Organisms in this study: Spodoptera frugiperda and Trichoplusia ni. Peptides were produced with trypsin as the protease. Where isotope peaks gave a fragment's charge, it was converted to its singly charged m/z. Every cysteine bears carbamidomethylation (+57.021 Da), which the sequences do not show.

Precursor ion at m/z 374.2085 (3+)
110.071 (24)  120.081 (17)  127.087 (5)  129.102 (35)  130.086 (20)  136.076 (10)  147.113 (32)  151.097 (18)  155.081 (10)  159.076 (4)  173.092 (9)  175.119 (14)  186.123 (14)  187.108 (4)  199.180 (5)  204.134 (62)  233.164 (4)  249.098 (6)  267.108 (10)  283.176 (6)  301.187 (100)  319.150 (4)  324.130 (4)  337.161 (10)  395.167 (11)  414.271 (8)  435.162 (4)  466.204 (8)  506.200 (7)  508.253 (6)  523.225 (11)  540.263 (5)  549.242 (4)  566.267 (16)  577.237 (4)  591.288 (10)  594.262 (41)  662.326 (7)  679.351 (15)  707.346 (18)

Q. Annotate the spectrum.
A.
y3: 301.187
y2: 204.134
b6: 594.262
y1-H2O: 129.102
y1: 147.113
imm H: 110.071
y1-NH3: 130.086
b7: 707.346
y3^2+: 151.097
a6: 566.267
a7: 679.351
y2-H2O: 186.123
int. QHE: 395.167
b5: 523.225
int. PG: 155.081
b3: 337.161
int. HE: 267.108
b4: 466.204
y4: 414.271
b5-NH3: 506.200
int. HE-H2O: 249.098
y3-H2O: 283.176
int. PG-CO: 127.087
y2-NH3: 187.108
b6-NH3: 577.237
int. HEG: 324.130
b3-H2O: 319.150

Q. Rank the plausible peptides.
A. {"AQHEGALIPGK": "99%"}

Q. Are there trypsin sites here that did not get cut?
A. Count: 0.

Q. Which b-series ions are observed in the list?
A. b3, b4, b5, b6 and b7.

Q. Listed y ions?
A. y1, y2, y3 and y4.

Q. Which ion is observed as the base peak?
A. The peak at m/z 301.187 is y3: the last 3 residues (PGK), charge 1+.